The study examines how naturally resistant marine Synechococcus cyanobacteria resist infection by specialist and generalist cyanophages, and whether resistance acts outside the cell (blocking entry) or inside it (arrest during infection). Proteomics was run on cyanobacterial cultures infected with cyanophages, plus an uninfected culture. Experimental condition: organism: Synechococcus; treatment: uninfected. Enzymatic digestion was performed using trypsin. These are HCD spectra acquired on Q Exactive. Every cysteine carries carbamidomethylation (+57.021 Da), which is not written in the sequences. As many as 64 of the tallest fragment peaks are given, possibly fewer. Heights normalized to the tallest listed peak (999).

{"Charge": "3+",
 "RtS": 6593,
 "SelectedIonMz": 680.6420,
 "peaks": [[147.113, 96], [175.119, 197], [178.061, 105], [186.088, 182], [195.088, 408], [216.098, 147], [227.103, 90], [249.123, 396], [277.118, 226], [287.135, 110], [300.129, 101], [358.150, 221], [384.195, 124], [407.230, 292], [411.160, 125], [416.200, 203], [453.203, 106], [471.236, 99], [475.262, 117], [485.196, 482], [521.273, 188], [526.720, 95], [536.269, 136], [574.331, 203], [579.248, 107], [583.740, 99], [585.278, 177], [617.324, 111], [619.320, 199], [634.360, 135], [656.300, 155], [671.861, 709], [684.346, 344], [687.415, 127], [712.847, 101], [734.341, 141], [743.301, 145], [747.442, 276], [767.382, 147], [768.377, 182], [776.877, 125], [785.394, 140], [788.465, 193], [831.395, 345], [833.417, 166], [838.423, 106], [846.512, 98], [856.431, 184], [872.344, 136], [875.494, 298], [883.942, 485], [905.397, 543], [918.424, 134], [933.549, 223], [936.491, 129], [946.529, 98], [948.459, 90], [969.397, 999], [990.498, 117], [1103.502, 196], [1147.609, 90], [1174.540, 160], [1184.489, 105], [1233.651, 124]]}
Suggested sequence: GHYLNVTANTPEEM(+15.99)YER (99%)
PTMs: oxidation on M14 | Chemical formula: C87H130N24O31S | Theoretical neutral mass: 2038.9055 Da | Neutral mass: 2038.904 Da | Order not shown by the fragments: G1-H2, N9-T10, E13-E16
Assignments: y1 at 175.119 | b2 at 195.088 | y2-NH3 at 287.135 | b3 at 358.150 | b7-H2O^2 at 384.195 | b4 at 471.236 | y8-H2O^2 at 526.720 | b10^2 at 536.269 | y9-H2O^2 at 583.740 | b5 at 585.278 | b6 at 684.346 | y5 at 743.301 | b7-H2O at 767.382 | b7 at 785.394 | b8-H2O at 838.423 | b8 at 856.431 | y6 at 872.344 | y7-CH4SO at 905.397 | y7 at 969.397 | y9 at 1184.489